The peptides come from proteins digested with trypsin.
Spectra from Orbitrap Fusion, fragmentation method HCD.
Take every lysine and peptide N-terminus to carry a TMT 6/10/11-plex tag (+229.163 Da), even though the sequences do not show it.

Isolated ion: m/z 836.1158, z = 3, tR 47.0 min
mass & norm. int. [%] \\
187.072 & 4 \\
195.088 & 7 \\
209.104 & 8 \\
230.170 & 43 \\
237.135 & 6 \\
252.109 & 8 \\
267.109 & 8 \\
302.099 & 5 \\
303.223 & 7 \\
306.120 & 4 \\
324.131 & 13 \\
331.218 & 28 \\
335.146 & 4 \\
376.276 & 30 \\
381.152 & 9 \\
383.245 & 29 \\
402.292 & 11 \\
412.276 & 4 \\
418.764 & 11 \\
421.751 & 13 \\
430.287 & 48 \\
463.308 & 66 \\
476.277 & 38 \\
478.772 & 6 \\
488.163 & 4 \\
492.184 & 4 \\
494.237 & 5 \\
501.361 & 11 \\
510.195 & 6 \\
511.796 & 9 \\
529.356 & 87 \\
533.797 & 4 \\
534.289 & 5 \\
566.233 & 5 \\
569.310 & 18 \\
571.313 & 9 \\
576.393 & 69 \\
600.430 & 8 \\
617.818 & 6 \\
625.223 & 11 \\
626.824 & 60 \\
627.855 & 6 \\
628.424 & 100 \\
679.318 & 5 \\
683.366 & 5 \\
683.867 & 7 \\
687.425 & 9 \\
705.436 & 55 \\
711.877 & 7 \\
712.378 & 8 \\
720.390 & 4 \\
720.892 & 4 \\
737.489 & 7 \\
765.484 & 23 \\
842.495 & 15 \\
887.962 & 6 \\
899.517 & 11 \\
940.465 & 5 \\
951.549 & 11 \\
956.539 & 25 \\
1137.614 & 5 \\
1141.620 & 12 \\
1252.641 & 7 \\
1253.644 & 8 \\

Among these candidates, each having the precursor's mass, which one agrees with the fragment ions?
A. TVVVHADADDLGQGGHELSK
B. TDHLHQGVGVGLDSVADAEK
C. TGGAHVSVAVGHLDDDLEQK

A; TVVVHADADDLGQGGHELSK.

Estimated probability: 0.99
Peak annotations: 187.072 -> internal AD | 195.088 -> internal GH | 209.104 -> internal HA | 230.170 -> tag ion | 237.135 -> internal VH | 252.109 -> internal GGH | 267.109 -> internal HE | 302.099 -> internal DAD | 303.223 -> a1 | 324.131 -> internal HAD | 331.218 -> b1 | 376.276 -> y1 | 381.152 -> internal GGHE | 383.245 -> b5^2 | 402.292 -> a2 | 412.276 -> b2-H2O | 418.764 -> b6^2 | 421.751 -> y5^2 | 430.287 -> b2 | 463.308 -> y2 | 476.277 -> b7^2 | 478.772 -> y7^2 | 501.361 -> a3 | 511.796 -> b8^2 | 529.356 -> b3 | 533.797 -> y8-H2O^2 | 534.289 -> y8-NH3^2 | 569.310 -> b9^2 | 571.313 -> y9^2 | 576.393 -> y3 | 600.430 -> a4 | 617.818 -> b10-H2O^2 | 626.824 -> b10^2 | 627.855 -> y10^2 | 628.424 -> b4 | 683.366 -> b11^2 | 683.867 -> b11^2 M+1 | 687.425 -> y4-H2O | 705.436 -> y4 | 711.877 -> b12^2 | 712.378 -> b12^2 M+1 | 737.489 -> a5 | 765.484 -> b5 | 842.495 -> y5 | 899.517 -> y6 | 951.549 -> b7 | 956.539 -> y7 | 1137.614 -> b9 | 1141.620 -> y9 | 1252.641 -> b10 | 1253.644 -> b10 M+1